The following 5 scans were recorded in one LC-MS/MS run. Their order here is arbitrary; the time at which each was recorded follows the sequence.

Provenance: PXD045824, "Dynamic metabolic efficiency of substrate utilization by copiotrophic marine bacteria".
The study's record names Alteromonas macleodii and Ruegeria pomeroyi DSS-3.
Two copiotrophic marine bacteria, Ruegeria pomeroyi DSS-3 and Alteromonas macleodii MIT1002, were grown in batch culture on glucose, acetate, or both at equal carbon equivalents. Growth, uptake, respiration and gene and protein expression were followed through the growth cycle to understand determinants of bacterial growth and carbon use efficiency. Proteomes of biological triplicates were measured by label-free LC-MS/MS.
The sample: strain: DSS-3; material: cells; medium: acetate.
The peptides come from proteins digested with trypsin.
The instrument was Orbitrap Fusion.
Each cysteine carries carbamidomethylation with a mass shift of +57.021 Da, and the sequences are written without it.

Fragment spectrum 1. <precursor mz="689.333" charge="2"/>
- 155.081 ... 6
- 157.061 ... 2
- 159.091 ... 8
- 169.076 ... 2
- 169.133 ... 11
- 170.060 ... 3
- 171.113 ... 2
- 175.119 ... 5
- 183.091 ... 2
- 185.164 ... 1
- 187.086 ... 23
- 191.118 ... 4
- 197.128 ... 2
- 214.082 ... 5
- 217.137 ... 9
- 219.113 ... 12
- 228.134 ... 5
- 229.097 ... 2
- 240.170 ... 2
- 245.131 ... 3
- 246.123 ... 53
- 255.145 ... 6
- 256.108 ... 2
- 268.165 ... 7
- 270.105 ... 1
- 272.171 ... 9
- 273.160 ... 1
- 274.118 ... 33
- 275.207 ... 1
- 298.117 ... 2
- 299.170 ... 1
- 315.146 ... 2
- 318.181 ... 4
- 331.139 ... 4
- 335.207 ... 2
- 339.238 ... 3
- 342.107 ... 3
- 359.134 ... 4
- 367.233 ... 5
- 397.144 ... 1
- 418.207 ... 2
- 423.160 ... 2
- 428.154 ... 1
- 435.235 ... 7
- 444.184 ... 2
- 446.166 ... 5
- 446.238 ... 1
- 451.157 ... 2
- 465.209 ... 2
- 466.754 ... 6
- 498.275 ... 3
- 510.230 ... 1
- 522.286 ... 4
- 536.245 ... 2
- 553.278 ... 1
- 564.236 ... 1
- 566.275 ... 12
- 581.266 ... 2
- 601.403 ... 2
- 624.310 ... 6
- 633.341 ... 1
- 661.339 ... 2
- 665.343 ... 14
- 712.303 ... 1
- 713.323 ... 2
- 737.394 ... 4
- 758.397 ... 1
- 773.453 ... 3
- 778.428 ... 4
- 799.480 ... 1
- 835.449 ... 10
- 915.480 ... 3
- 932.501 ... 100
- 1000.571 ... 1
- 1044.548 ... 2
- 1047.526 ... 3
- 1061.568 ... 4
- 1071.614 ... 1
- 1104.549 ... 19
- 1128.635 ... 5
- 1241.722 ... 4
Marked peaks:
m/z 175.119: y1
m/z 272.171: y2
m/z 435.235: y3
m/z 566.275: y4
m/z 665.343: y5
m/z 778.428: y6
m/z 835.449: y7
m/z 932.501: y8
m/z 466.754: y8++
m/z 1047.526: y9
m/z 1104.549: y10
m/z 274.118: b2
m/z 331.139: b3
m/z 446.166: b4
m/z 713.323: b7
m/z 255.145: y2-NH3
m/z 418.207: y3-NH3
m/z 915.480: y8-NH3
m/z 256.108: b2-H2O
m/z 428.154: b4-H2O
m/z 246.123: a2
m/z 155.081: int. PG
m/z 171.113: int. GL
m/z 268.165: int. PGL
m/z 359.134: int. WGD
m/z 367.233: int. PGLV
m/z 498.275: int. PGLVM
m/z 661.339: int. PGLVMY
m/z 159.091: Imm-W
Likeliest peptide: SWGDPGLVMYPR
Estimated confidence: 99%
Looks chimeric with: FAVQPVLGSAFSR (2+), giving b2 219.113, b3 318.181, b4 446.238, y6 624.310, y7 737.394, y10 1061.568
RT (min): 99.4

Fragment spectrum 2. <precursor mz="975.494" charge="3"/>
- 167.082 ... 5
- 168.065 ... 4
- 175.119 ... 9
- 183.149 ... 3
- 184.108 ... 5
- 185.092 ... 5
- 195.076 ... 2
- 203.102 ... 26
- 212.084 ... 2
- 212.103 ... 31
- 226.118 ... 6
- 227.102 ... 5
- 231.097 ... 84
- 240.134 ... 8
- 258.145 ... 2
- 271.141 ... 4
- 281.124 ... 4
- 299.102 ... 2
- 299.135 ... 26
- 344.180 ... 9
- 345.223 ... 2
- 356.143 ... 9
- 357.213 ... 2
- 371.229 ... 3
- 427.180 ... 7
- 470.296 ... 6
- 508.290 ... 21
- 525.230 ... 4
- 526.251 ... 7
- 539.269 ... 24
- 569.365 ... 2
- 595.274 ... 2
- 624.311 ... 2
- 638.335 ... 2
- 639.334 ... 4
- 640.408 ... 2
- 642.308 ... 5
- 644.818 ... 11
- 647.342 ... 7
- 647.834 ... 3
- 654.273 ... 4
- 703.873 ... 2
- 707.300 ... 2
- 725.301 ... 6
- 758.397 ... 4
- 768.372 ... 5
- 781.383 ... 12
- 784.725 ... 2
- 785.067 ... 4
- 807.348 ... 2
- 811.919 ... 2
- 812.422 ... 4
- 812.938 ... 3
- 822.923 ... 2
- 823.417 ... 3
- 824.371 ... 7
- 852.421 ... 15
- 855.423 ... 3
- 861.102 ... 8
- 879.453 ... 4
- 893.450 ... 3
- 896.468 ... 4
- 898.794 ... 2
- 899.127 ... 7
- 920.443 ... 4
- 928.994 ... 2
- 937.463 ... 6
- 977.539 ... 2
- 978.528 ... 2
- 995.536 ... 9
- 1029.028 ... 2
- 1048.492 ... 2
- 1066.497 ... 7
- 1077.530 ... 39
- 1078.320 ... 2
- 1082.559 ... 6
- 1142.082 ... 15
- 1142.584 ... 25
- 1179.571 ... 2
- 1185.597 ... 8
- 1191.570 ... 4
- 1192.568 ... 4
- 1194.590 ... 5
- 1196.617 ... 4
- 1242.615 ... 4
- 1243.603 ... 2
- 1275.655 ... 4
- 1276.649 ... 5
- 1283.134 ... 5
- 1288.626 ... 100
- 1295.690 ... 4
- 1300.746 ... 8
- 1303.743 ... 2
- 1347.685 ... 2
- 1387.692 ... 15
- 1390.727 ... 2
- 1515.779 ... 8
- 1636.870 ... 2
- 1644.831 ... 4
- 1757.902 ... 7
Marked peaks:
m/z 175.119: y1
m/z 345.223: y3
m/z 508.290: y4
m/z 781.383: y7
m/z 852.421: y8
m/z 1077.530: y10
m/z 539.269: y10++
m/z 1191.570: y11
m/z 1288.626: y12
m/z 644.818: y12++
m/z 1387.692: y13
m/z 1515.779: y14
m/z 758.397: y14++
m/z 1644.831: y15
m/z 822.923: y15++
m/z 1757.902: y16
m/z 879.453: y16++
m/z 928.994: y17++
m/z 1029.028: y19++
m/z 1142.082: y21++
m/z 1185.597: y22++
m/z 1242.615: y23++
m/z 861.102: y24+++
m/z 1347.685: y25++
m/z 898.794: y25+++
m/z 231.097: b2
m/z 344.180: b3
m/z 642.308: b6
m/z 1142.584: b22-H2O++
m/z 203.102: a2
m/z 167.082: int. SP-H2O
m/z 184.108: int. PN-CO
m/z 185.092: int. SP
m/z 212.103: int. PN
m/z 226.118: int. PQ
m/z 227.102: int. PE
m/z 240.134: int. EK-H2O
m/z 258.145: int. EK
m/z 281.124: int. PNS-H2O
m/z 299.135: int. PNS
m/z 356.143: int. PEE
m/z 357.213: int. EKV
m/z 371.229: int. LEK
m/z 427.180: int. PEEA
m/z 470.296: int. VLEK
m/z 525.230: int. PNSPE
m/z 526.251: int. PEEAV
m/z 639.334: int. PEEAVL
m/z 654.273: int. PNSPEE
m/z 1192.568: y11 iso1
Likeliest peptide: TELPNSPEEAVLEKVPNPQAGTDYAVR
Estimated confidence: 99%
RT (min): 100.2

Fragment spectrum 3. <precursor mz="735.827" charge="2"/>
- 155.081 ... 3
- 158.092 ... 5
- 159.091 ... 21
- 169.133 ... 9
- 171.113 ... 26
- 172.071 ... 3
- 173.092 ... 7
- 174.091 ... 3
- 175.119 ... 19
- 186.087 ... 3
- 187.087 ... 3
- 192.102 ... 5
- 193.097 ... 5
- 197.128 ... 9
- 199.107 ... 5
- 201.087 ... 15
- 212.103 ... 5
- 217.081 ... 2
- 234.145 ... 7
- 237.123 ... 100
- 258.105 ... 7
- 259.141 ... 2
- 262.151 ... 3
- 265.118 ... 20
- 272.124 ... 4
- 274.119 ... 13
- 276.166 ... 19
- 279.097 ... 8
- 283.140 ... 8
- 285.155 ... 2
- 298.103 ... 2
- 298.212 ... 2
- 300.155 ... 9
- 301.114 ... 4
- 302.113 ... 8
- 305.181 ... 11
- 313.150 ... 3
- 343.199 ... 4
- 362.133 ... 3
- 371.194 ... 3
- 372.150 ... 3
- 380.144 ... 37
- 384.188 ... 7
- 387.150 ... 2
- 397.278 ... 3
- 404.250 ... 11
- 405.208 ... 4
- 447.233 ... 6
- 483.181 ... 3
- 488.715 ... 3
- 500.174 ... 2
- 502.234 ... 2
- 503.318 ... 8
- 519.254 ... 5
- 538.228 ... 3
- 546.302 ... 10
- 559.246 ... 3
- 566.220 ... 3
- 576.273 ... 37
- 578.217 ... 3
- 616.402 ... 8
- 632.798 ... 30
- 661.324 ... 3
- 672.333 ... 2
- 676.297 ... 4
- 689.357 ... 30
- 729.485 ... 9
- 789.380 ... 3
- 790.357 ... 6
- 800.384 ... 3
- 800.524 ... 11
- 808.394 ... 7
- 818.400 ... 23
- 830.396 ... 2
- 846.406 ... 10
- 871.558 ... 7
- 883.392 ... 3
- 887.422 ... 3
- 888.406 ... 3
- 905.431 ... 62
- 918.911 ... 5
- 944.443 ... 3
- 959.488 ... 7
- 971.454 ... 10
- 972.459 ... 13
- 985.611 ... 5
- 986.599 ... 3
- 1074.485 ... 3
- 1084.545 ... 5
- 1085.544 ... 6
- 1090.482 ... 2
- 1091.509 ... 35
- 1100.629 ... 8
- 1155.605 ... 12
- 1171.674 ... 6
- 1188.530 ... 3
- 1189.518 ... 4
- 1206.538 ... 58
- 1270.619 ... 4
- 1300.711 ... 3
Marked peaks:
m/z 175.119: y1
m/z 276.166: y2
m/z 405.208: y3
m/z 519.254: y4
m/z 576.273: y5
m/z 689.357: y6
m/z 818.400: y7
m/z 905.431: y8
m/z 1091.509: y9
m/z 1206.538: y10
m/z 265.118: b2
m/z 380.144: b3
m/z 566.220: b4
m/z 158.092: y1-NH3
m/z 259.141: y2-NH3
m/z 559.246: y5-NH3
m/z 672.333: y6-NH3
m/z 800.384: y7-H2O
m/z 887.422: y8-H2O
m/z 888.406: y8-NH3
m/z 1074.485: y9-NH3
m/z 1188.530: y10-H2O
m/z 1189.518: y10-NH3
m/z 676.297: y11-H2O++
m/z 362.133: b3-H2O
m/z 237.123: a2
m/z 538.228: a4
m/z 171.113: int. LG
m/z 172.071: int. GN
m/z 217.081: int. SE
m/z 274.119: int. WS
m/z 279.097: int. YD
m/z 285.155: int. LGN
m/z 300.155: int. ELG
m/z 301.114: int. GNE
m/z 302.113: int. DW
m/z 159.091: Imm-W
Likeliest peptide: TYDWSELGNETR
Estimated confidence: 99%
RT (min): 84.9

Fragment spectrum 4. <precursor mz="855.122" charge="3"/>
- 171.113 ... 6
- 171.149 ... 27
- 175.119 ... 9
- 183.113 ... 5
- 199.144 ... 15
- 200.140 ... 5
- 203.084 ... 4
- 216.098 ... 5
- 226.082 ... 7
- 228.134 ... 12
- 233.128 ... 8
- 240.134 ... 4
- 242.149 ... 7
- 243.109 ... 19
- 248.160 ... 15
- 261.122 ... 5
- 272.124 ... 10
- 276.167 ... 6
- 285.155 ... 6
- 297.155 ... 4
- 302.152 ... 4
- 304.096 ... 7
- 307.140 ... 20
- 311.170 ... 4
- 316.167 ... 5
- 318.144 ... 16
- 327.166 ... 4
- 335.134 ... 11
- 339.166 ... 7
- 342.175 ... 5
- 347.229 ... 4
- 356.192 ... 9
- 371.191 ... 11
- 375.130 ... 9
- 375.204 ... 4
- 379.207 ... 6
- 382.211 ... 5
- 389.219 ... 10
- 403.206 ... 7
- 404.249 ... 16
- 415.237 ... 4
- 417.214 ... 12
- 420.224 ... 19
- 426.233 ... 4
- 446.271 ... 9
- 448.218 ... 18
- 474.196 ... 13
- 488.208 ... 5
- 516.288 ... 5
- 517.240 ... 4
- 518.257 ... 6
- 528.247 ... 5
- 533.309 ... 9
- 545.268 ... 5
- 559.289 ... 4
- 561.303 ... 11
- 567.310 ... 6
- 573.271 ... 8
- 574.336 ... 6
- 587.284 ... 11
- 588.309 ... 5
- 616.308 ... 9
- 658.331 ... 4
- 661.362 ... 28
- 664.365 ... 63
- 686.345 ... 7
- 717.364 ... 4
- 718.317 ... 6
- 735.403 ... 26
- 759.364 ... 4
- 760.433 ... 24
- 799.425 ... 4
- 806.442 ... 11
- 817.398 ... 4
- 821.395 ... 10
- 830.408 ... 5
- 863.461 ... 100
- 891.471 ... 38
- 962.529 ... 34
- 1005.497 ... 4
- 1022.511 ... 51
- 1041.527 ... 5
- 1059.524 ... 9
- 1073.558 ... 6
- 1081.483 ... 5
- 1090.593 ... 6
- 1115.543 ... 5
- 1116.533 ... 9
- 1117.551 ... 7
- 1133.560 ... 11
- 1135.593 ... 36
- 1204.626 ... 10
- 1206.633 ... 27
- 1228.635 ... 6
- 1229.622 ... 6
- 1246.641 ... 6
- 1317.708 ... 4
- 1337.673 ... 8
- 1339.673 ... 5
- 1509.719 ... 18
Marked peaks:
m/z 248.160: y2
m/z 347.229: y3
m/z 404.249: y4
m/z 567.310: y5
m/z 664.365: y6
m/z 735.403: y7
m/z 806.442: y8
m/z 863.461: y9
m/z 962.529: y10
m/z 1090.593: y11
m/z 1204.626: y12
m/z 1317.708: y13
m/z 335.134: b4
m/z 448.218: b5
m/z 561.303: b6
m/z 1005.497: b11
m/z 1133.560: b13
m/z 1246.641: b14
m/z 1073.558: y11-NH3
m/z 759.364: b8-NH3
m/z 830.408: b9-NH3
m/z 1115.543: b13-H2O
m/z 1116.533: b13-NH3
m/z 1228.635: b14-H2O
m/z 1229.622: b14-NH3
m/z 307.140: a4
m/z 420.224: a5
m/z 533.309: a6
m/z 228.134: int. VGA
m/z 240.134: int. AAP
m/z 242.149: int. AGL
m/z 285.155: int. QVG
m/z 297.155: int. GAAP
m/z 318.144: int. PYG
m/z 342.175: int. NQV
m/z 356.192: int. LNQ
m/z 417.214: int. PYGV
m/z 518.257: int. PYGVT
Likeliest peptide: GGGYLLNTASAAGLLNQVGAAPYGVTK
Estimated confidence: 99%
Looks chimeric with: VVGDMALMMVSQGLTR (2+), giving y1 175.119, b2 199.144, y2 276.167, b4 371.191, y4 446.271, b6 573.271, y6 661.362, y7 760.433, b8 817.398, y8 891.471, y9 1022.511, y10 1135.593, y11 1206.633, y12 1337.673, y14 1509.719
RT (min): 122.2

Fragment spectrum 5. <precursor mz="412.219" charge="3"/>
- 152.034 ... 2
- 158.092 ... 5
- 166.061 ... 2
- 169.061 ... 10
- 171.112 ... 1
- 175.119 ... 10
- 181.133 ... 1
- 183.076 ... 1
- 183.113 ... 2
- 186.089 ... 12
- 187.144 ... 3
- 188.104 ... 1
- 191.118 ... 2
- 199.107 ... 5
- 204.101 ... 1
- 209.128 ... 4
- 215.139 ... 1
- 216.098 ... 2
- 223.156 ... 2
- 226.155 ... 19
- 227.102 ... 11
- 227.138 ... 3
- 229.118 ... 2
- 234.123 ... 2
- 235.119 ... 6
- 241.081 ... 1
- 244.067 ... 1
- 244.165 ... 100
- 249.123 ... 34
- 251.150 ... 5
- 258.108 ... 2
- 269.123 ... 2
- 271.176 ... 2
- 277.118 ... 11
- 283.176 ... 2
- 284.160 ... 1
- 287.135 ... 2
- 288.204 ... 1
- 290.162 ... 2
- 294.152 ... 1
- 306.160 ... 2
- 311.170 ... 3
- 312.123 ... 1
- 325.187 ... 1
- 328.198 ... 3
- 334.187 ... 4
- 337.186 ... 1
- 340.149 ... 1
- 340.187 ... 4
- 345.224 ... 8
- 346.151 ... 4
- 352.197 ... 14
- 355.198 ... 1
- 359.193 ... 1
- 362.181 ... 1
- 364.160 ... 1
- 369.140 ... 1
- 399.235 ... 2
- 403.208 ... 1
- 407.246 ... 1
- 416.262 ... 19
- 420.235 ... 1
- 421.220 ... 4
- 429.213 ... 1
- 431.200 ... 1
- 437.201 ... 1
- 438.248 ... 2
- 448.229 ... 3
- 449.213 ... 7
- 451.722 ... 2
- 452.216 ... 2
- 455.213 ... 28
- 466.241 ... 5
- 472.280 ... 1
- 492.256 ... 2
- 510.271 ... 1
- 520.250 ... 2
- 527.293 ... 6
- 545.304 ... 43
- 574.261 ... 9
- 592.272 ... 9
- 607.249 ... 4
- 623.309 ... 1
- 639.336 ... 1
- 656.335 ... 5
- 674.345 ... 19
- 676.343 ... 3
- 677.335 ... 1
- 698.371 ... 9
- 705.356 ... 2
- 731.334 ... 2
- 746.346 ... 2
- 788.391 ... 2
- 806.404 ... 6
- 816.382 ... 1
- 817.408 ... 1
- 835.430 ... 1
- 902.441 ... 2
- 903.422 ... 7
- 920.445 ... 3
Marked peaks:
m/z 244.165: y2
m/z 359.193: y3
m/z 472.280: y4
m/z 698.371: y6
m/z 835.430: y7
m/z 186.089: b2
m/z 287.135: b3
m/z 226.155: y2-H2O
m/z 227.138: y2-NH3
m/z 169.061: b2-NH3
m/z 269.123: b3-H2O
m/z 520.250: b5-NH3
m/z 746.346: b7-NH3
m/z 158.092: a2
m/z 334.187: int. TLH-H2O
m/z 340.187: int. PEL
m/z 346.151: int. HPE-H2O
m/z 352.197: int. TLH
m/z 364.160: int. HPE
m/z 455.213: int. PELD
m/z 466.241: int. NTLH
Likeliest peptide: ANTLHPELDPK
Estimated confidence: 99%
RT (min): 48.8